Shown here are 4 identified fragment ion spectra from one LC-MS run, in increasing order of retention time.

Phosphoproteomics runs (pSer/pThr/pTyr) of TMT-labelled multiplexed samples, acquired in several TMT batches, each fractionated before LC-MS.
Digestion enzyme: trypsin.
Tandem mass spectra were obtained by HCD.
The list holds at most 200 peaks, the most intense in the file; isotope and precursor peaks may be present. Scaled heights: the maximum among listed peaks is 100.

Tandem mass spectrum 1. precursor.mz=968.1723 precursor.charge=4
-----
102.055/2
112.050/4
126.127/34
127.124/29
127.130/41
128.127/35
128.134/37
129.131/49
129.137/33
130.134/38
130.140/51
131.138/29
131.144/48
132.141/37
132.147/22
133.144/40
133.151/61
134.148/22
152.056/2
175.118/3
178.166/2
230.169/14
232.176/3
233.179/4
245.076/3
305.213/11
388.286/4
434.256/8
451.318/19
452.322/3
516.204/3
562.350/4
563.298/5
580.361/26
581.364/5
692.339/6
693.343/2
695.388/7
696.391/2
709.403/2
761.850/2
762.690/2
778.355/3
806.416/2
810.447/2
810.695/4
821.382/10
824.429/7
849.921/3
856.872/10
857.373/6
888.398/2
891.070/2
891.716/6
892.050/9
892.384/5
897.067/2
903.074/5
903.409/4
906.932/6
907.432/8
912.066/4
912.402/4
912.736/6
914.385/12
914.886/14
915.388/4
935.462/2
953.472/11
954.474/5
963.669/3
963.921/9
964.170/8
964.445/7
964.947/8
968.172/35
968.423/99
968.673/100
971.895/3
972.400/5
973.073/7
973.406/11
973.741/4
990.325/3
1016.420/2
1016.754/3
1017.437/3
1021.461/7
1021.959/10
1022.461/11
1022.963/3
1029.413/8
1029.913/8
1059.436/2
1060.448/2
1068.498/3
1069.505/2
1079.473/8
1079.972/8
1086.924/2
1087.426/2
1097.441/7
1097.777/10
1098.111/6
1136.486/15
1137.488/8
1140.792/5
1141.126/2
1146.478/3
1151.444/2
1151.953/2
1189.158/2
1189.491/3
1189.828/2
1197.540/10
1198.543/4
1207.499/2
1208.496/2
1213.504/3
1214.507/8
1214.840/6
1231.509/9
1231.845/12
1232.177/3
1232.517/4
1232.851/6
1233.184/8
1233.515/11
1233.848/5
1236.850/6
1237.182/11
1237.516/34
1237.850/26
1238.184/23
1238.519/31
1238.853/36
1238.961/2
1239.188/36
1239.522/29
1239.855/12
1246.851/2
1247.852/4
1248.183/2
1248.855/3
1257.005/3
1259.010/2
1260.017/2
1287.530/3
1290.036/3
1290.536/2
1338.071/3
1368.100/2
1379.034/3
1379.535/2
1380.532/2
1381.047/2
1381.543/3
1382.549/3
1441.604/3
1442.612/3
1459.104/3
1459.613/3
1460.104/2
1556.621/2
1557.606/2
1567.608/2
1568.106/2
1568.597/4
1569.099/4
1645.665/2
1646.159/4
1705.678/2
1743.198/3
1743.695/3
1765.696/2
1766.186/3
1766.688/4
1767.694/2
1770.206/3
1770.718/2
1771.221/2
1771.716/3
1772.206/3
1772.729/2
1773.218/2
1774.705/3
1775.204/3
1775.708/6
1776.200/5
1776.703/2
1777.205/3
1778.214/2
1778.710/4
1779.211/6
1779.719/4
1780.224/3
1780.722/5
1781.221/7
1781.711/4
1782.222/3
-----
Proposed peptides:
1. (tmtpro)-EEEEAEDK(tmtpro)EDDDDRDEDEDEEDEK(tmtpro) - 99%
Elemental formula: C136[13C]21H240N32[15N]6O74; Theoretical neutral mass: 3868.6712 Da; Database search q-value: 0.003
Interpreted peaks:
102.055: immonium E
126.127: tag reporter
127.124: tag reporter
127.130: tag reporter
128.127: tag reporter
128.134: tag reporter
129.131: tag reporter
129.137: tag reporter
130.134: tag reporter
130.140: tag reporter
131.138: tag reporter
131.144: tag reporter
132.141: tag reporter
132.147: tag reporter
133.144: tag reporter
133.151: tag reporter
134.148: tag reporter
245.076: int(ED)
305.213: whole tag
434.256: b(1)
451.318: y(1)
452.322: y(1) iso1
516.204: int(DRDE)
562.350: y(2)-H2O
563.298: b(2)
580.361: y(2)
581.364: y(2) iso1
692.339: b(3)
693.343: b(3) iso1
695.388: y(3)
696.391: y(3) iso1
806.416: y(4)-H2O
821.382: b(4)
824.429: y(4)
856.872: y(11)^2+
857.373: y(11)^2+ iso1
891.716: b(17)^3+
892.050: b(17)^3+ iso1
892.384: b(17)^3+ iso2
906.932: b(10)^2+
907.432: b(10)^2+ iso1
912.066: y(17)^3+
912.402: y(17)^3+ iso1
912.736: y(17)^3+ iso2
914.385: y(12)^2+
914.886: y(12)^2+ iso1
915.388: y(12)^2+ iso2
935.462: y(5)-H2O
953.472: y(5)
954.474: y(5) iso1
963.669: p-H2O^4+
963.921: p-NH3^4+
964.170: p-NH3^4+ iso1
964.445: b(11)^2+
964.947: b(11)^2+ iso1
968.172: p^4+
968.423: p^4+ iso1
968.673: p^4+ iso2
971.895: y(13)^2+
972.400: y(13)^2+ iso1
973.073: b(19)^3+
973.406: b(19)^3+ iso1
973.741: b(19)^3+ iso2
1021.461: b(6)
1021.959: b(12)^2+
1022.461: b(12)^2+ iso1
1022.963: b(12)^2+ iso2
1029.413: y(14)^2+
1029.913: y(14)^2+ iso1
1068.498: y(6)
1069.505: y(6) iso1
1079.473: b(13)^2+
1079.972: b(13)^2+ iso1
1086.924: y(15)^2+
1087.426: y(15)^2+ iso1
1097.441: b(22)^3+
1097.777: b(22)^3+ iso1
1098.111: b(22)^3+ iso2
1136.486: b(7)
1137.488: b(7) iso1
1151.444: y(16)^2+
1151.953: y(16)^2+ iso1
1197.540: y(7)
1198.543: y(7) iso1
1441.604: y(9)
1442.612: y(9) iso1
1459.104: b(19)^2+
1459.613: b(19)^2+ iso1
1460.104: b(19)^2+ iso2
1645.665: b(22)^2+
1646.159: b(22)^2+ iso1

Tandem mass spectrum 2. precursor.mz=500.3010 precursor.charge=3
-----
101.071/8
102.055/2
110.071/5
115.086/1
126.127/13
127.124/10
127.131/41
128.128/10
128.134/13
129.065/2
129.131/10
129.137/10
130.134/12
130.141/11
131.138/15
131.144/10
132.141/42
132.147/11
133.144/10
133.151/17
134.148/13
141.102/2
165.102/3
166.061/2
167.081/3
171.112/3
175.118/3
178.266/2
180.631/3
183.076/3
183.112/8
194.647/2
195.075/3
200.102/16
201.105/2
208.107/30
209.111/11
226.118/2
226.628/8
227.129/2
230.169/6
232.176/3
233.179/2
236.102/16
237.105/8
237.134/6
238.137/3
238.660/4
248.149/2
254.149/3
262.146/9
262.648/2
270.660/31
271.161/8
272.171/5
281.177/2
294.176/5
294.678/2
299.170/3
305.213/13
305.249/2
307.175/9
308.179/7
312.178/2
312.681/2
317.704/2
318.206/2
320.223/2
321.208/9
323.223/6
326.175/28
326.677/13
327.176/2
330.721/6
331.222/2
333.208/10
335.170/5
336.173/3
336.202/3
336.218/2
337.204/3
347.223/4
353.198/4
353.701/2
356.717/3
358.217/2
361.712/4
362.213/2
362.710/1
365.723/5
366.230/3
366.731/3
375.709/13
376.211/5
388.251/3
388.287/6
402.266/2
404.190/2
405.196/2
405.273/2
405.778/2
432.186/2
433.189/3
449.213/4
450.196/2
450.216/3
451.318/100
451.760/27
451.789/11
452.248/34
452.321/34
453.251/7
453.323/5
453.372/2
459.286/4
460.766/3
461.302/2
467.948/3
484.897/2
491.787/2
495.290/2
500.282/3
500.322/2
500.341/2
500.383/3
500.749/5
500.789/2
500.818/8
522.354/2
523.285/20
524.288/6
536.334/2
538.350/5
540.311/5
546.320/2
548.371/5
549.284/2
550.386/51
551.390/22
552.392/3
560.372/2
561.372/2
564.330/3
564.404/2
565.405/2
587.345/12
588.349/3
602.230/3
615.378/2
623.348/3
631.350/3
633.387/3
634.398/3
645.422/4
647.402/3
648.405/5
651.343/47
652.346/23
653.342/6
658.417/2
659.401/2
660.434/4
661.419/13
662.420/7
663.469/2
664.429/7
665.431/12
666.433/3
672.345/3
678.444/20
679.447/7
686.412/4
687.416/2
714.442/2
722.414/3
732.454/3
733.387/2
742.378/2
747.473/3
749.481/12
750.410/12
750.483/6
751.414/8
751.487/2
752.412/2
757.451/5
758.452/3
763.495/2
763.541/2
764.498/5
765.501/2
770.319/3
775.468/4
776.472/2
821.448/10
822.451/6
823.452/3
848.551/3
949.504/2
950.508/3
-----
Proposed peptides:
1. (tmtpro)-M(ox)AQVAQVK(tmtpro) - 99%
Elemental formula: C53[13C]14H117N13[15N]4O18S; Theoretical neutral mass: 1497.8834 Da; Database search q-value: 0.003
Interpreted peaks:
101.071: immonium Q
126.127: tag reporter
127.124: tag reporter
127.131: tag reporter
128.128: tag reporter
128.134: tag reporter
129.131: tag reporter
129.137: tag reporter
130.134: tag reporter
130.141: tag reporter
131.138: tag reporter
131.144: tag reporter
132.141: tag reporter
132.147: tag reporter
133.144: tag reporter
133.151: tag reporter
134.148: tag reporter
299.170: int(AQV)
305.213: whole tag
451.318: y(1)
452.248: b(1)
453.251: b(1) iso1
459.286: b(2)-CH4SO
495.290: a(2)
523.285: b(2)
524.288: b(2) iso1
550.386: y(2)
551.390: y(2) iso1
552.392: y(2) iso2
587.345: b(3)-CH4SO
588.349: b(3)-CH4SO iso1
623.348: a(3)
651.343: b(3)
652.346: b(3) iso1
660.434: y(3)-H2O
661.419: y(3)-NH3
662.420: y(3)-NH3 iso1
678.444: y(3)
679.447: y(3) iso1
686.412: b(4)-CH4SO
687.416: b(4)-CH4SO iso1
722.414: a(4)
732.454: y(4)-NH3
733.387: b(4)-NH3
749.481: y(4)
750.410: b(4)
750.483: y(4) iso1
751.414: b(4) iso1
751.487: y(4) iso2
752.412: b(4) iso2
757.451: b(5)-CH4SO
758.452: b(5)-CH4SO iso1
821.448: b(5)
822.451: b(5) iso1
823.452: b(5) iso2
848.551: y(5)
949.504: b(6)

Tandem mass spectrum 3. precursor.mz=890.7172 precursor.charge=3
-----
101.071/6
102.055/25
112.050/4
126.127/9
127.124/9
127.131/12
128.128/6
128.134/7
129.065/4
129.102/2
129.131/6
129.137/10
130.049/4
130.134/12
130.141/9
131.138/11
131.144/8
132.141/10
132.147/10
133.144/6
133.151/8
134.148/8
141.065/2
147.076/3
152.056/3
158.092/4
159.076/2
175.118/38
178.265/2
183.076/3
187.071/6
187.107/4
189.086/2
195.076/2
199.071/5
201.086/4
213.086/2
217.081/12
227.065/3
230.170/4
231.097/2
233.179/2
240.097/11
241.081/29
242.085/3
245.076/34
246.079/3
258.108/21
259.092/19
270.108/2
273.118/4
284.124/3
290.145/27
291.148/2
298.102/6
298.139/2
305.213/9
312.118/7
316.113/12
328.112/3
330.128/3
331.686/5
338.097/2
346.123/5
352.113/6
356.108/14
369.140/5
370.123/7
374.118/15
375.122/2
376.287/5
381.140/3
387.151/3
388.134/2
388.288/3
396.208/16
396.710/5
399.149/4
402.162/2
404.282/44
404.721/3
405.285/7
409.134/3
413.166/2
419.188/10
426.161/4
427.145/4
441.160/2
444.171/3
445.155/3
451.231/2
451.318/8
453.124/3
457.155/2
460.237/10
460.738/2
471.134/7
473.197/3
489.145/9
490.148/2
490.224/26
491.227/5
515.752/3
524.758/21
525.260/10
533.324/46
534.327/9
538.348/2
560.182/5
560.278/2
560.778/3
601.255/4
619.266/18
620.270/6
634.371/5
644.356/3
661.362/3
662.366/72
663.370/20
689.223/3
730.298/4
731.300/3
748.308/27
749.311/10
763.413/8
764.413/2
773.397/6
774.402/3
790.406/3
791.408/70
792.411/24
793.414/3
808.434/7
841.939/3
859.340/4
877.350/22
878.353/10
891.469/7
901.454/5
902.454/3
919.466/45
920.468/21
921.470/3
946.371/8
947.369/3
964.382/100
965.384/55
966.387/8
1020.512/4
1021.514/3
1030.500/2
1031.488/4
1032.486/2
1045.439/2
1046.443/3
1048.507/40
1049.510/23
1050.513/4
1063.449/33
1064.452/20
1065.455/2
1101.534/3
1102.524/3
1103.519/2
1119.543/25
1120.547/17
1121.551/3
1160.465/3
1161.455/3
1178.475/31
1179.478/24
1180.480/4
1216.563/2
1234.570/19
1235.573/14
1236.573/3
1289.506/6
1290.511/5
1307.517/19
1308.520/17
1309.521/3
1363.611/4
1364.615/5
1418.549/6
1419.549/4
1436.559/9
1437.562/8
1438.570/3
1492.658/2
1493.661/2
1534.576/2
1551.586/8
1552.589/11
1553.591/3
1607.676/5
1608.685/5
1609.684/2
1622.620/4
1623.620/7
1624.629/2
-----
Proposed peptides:
1. (tmtpro)-VEEEQEADEEDVSEEEAEDR - 99%
Elemental formula: C100[13C]7H165N25[15N]2O52; Theoretical neutral mass: 2669.1272 Da; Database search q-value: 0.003
Interpreted peaks:
101.071: immonium Q
102.055: immonium E
126.127: tag reporter
127.124: tag reporter
127.131: tag reporter
128.128: tag reporter
128.134: tag reporter
129.131: tag reporter
129.137: tag reporter
130.134: tag reporter
130.141: tag reporter
131.138: tag reporter
131.144: tag reporter
132.141: tag reporter
132.147: tag reporter
133.144: tag reporter
133.151: tag reporter
134.148: tag reporter
158.092: y(1)-NH3
159.076: int(AD-CO)
175.118: y(1)
183.076: int(EA-H2O)
187.071: int(AD)
187.107: int(VS)
189.086: int(SE-CO)
199.071: int(SE-H2O)
201.086: int(EA)
217.081: int(SE)
227.065: int(DE-H2O)
231.097: int(EE-CO)
240.097: int(EQ-H2O)
241.081: int(EE-H2O)
242.085: int(EE-H2O) iso1
245.076: int(DE)
246.079: int(DE) iso1
258.108: int(EQ)
259.092: int(EE)
273.118: y(2)-NH3
290.145: y(2)
291.148: y(2) iso1
298.102: int(EAD-H2O)
305.213: whole tag
312.118: int(EEA-H2O)
316.113: int(EAD)
328.112: int(SEE-H2O)
330.128: int(EEA)
346.123: int(SEE)
356.108: int(DEE-H2O)
369.140: int(EEQ-H2O)
370.123: int(EEE-H2O)
374.118: int(DEE)
375.122: int(DEE) iso1
376.287: a(1)
387.151: int(EEQ)
388.134: int(EEE)
402.162: y(3)-NH3
404.282: b(1)
405.285: b(1) iso1
419.188: y(3)
444.171: int(QEAD)
445.155: int(EADE)
473.197: y(4)-NH3
489.145: int(DEED)
490.148: int(DEED) iso1
490.224: y(4)
491.227: y(4) iso1
533.324: b(2)
534.327: b(2) iso1
601.255: y(5)-H2O
619.266: y(5)
620.270: y(5) iso1
634.371: a(3)
644.356: b(3)-H2O
662.366: b(3)
663.370: b(3) iso1
730.298: y(6)-H2O
731.300: y(6)-H2O iso1
748.308: y(6)
749.311: y(6) iso1
763.413: a(4)
764.413: a(4) iso1
773.397: b(4)-H2O
774.402: b(4)-H2O iso1
791.408: b(4)
792.411: b(4) iso1
793.414: b(4) iso2
859.340: y(7)-H2O
877.350: y(7)
878.353: y(7) iso1
891.469: a(5)
901.454: b(5)-H2O
902.454: b(5)-H2O iso1
919.466: b(5)
920.468: b(5) iso1
921.470: b(5) iso2
946.371: y(8)-H2O
947.369: y(8)-H2O iso1
964.382: y(8)
965.384: y(8) iso1
966.387: y(8) iso2
1020.512: a(6)
1021.514: a(6) iso1
1030.500: b(6)-H2O
1031.488: b(6)-NH3
1032.486: b(6)-NH3 iso1
1045.439: y(9)-H2O
1046.443: y(9)-H2O iso1
1048.507: b(6)
1049.510: b(6) iso1
1050.513: b(6) iso2
1063.449: y(9)
1064.452: y(9) iso1
1065.455: y(9) iso2
1101.534: b(7)-H2O
1102.524: b(7)-NH3
1103.519: b(7)-NH3 iso1
1119.543: b(7)
1120.547: b(7) iso1
1121.551: b(7) iso2
1160.465: y(10)-H2O
1161.455: y(10)-NH3
1178.475: y(10)
1179.478: y(10) iso1
1180.480: y(10) iso2
1216.563: b(8)-H2O
1234.570: b(8)
1235.573: b(8) iso1
1236.573: b(8) iso2
1289.506: y(11)-H2O
1290.511: y(11)-H2O iso1
1307.517: y(11)
1308.520: y(11) iso1
1309.521: y(11) iso2
1363.611: b(9)
1364.615: b(9) iso1
1418.549: y(12)-H2O
1419.549: y(12)-H2O iso1
1436.559: y(12)
1437.562: y(12) iso1
1438.570: y(12) iso2
1492.658: b(10)
1493.661: b(10) iso1
1551.586: y(13)
1552.589: y(13) iso1
1553.591: y(13) iso2
1607.676: b(11)
1608.685: b(11) iso1
1609.684: b(11) iso2
1622.620: y(14)
1623.620: y(14) iso1
1624.629: y(14) iso2

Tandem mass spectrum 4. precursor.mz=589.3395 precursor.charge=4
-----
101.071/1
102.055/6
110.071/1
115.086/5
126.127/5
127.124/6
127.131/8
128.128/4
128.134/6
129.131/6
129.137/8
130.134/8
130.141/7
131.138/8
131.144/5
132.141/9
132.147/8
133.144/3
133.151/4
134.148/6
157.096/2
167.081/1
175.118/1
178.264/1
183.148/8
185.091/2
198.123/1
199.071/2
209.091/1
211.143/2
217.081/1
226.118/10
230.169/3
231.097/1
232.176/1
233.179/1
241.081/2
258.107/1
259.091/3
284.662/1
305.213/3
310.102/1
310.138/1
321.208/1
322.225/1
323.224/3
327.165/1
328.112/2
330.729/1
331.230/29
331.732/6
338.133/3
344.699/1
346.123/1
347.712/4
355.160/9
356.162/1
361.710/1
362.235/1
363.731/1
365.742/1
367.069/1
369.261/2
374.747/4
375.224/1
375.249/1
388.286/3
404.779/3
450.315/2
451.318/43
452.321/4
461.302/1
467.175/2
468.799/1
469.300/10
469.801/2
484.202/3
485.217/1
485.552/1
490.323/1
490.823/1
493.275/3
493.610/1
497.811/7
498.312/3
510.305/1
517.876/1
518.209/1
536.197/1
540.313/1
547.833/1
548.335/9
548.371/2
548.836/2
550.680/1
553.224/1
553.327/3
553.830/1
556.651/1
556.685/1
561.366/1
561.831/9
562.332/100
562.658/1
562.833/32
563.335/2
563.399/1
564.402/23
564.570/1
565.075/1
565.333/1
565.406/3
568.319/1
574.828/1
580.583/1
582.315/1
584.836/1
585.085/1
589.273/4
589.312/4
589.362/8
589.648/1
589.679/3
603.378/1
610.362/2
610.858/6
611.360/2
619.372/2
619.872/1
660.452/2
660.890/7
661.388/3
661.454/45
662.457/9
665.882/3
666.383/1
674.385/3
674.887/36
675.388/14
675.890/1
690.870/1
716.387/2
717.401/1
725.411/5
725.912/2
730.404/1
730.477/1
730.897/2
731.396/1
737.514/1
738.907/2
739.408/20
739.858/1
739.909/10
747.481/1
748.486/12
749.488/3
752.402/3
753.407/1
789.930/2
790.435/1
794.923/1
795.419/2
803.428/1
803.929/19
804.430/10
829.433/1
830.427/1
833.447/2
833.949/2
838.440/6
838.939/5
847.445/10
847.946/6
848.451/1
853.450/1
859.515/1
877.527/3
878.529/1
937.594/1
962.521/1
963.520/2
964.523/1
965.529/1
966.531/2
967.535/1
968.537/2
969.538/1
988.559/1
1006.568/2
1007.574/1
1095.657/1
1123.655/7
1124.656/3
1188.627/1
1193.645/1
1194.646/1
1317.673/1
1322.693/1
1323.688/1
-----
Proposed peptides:
1. (tmtpro)-K(tmtpro)AEGEPQEESPLK(tmtpro) - 99%
Elemental formula: C85[13C]21H175N19[15N]6O33; Theoretical neutral mass: 2353.3311 Da; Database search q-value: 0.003
Interpreted peaks:
101.071: immonium Q
102.055: immonium E
126.127: tag reporter
127.124: tag reporter
127.131: tag reporter
128.128: tag reporter
128.134: tag reporter
129.131: tag reporter
129.137: tag reporter
130.134: tag reporter
130.141: tag reporter
131.138: tag reporter
131.144: tag reporter
132.141: tag reporter
132.147: tag reporter
133.144: tag reporter
133.151: tag reporter
134.148: tag reporter
157.096: int(SP-CO)
167.081: int(SP-H2O)
183.148: int(PL-CO)
185.091: int(SP)
198.123: int(PQ-CO)
199.071: int(ES-H2O)
211.143: int(PL)
217.081: int(ES)
226.118: int(PQ)
231.097: int(EE-CO)
241.081: int(EE-H2O)
258.107: int(QE)
259.091: int(EE)
305.213: whole tag
328.112: int(EES-H2O)
331.230: y(3)^2+
331.732: y(3)^2+ iso1
346.123: int(EES)
355.160: int(EPQ)
356.162: int(EPQ) iso1
365.742: y(4)-H2O^2+
369.261: b(1)^2+
374.747: y(4)^2+
375.249: y(4)^2+ iso1
404.779: b(2)^2+
451.318: y(1)
452.321: y(1) iso1
469.300: b(3)^2+
469.801: b(3)^2+ iso1
484.202: int(EPQE)
497.811: b(4)^2+
498.312: b(4)^2+ iso1
553.327: b(5)-H2O^2+
553.830: b(5)-H2O^2+ iso1
562.332: b(5)^2+
562.833: b(5)^2+ iso1
563.335: b(5)^2+ iso2
564.402: y(2)
584.836: p-H2O^4+
585.085: p-NH3^4+
610.858: b(6)^2+
611.360: b(6)^2+ iso1
661.454: y(3)
662.457: y(3) iso1
665.882: b(7)-H2O^2+
666.383: b(7)-H2O^2+ iso1
674.887: b(7)^2+
675.388: b(7)^2+ iso1
675.890: b(7)^2+ iso2
730.404: b(8)-H2O^2+
730.477: y(4)-H2O
730.897: b(8)-NH3^2+
731.396: b(8)-NH3^2+ iso1
737.514: b(1)
739.408: b(8)^2+
739.909: b(8)^2+ iso1
748.486: y(4)
749.488: y(4) iso1
794.923: b(9)-H2O^2+
795.419: b(9)-NH3^2+
803.929: b(9)^2+
804.430: b(9)^2+ iso1
838.440: b(10)-H2O^2+
838.939: b(10)-H2O^2+ iso1
847.445: b(10)^2+
847.946: b(10)^2+ iso1
848.451: b(10)^2+ iso2
859.515: y(5)-H2O
877.527: y(5)
878.529: y(5) iso1
937.594: b(3)
988.559: y(6)-H2O
1006.568: y(6)
1007.574: y(6) iso1
1095.657: a(5)
1123.655: b(5)
1124.656: b(5) iso1